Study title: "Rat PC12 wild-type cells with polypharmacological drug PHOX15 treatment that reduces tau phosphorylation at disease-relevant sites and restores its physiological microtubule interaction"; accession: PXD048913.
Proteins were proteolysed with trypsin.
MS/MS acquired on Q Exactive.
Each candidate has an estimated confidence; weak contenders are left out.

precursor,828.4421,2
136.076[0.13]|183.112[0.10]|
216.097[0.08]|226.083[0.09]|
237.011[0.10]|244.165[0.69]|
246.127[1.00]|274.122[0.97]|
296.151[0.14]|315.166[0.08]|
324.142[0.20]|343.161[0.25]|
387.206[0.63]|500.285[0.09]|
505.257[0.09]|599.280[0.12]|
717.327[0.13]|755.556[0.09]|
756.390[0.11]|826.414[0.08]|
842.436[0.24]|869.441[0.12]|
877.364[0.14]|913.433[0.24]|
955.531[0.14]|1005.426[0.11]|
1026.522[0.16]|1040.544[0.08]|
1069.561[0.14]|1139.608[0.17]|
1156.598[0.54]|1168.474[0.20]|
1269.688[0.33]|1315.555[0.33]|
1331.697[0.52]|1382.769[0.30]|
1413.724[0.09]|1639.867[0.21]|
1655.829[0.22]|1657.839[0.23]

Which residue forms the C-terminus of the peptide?
Lysine (K)

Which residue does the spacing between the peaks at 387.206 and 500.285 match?
The gap comes to 113.079. The residue that fits is leucine or isoleucine (L/I), residue mass 113.084.

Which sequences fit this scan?
C(cam)ILLSNLSSTSHVPK - firm

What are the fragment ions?
244.17 is y2, 246.13 is a2, 274.12 is b2, 315.17 is LSN internal, 387.21 is b3, 500.29 is b4, 842.44 is y8, 955.53 is y9, 1069.56 is y10, 1156.60 is y11, 1269.69 is y12, 1382.77 is y13

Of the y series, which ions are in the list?
y2, y8, y9, y10, y11, y12 and y13.

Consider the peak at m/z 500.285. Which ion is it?
m/z 500.285 corresponds to b4, i.e. the first 4 residues (CILL), charge 1+.